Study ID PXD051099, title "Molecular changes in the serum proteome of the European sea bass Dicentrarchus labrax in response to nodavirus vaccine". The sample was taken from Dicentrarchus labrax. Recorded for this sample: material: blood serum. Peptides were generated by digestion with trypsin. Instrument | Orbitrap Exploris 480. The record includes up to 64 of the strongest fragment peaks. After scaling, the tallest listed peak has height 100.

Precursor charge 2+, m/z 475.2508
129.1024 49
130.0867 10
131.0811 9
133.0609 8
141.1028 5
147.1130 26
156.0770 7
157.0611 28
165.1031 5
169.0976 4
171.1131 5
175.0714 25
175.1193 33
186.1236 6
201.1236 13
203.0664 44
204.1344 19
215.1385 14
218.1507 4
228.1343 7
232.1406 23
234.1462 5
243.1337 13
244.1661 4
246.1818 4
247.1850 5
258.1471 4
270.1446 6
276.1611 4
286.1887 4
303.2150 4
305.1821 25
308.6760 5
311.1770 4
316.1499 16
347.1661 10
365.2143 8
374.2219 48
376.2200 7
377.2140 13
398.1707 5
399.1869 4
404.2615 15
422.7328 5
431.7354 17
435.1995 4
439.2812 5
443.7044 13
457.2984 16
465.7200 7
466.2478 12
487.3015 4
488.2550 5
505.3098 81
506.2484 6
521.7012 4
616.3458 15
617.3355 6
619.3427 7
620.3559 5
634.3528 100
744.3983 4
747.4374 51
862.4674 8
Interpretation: SDLETTRK
Probability correct: 99%
Mods: none; Molecular formula: C38H68N12O16; Precursor error: -0.6 ppm; Bonds covered: 7 of 7; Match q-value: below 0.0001; From protein: B30.2/SPRY domain-containing protein (si:ch211-14a17.10, A0A8P4GA14); Order not fixed by the main ion series: none
Ions assigned: 129.1024 is y1-H2O, 130.0867 is y1-NH3, 147.1130 is y1, 175.0714 is a2, 203.0664 is b2, 215.1385 is internal LE-CO, 243.1337 is internal LE, 286.1887 is y2-NH3, 303.2150 is y2, 308.6760 is y5-H2O++, 316.1499 is b3, 365.2143 is y6-H2O++, 374.2219 is y6++, 404.2615 is y3, 422.7328 is y7-H2O++, 431.7354 is y7++, 466.2478 is precursor-H2O++, 487.3015 is y4-H2O, 505.3098 is y4, 616.3458 is y5-H2O, 634.3528 is y5, 747.4374 is y6, 862.4674 is y7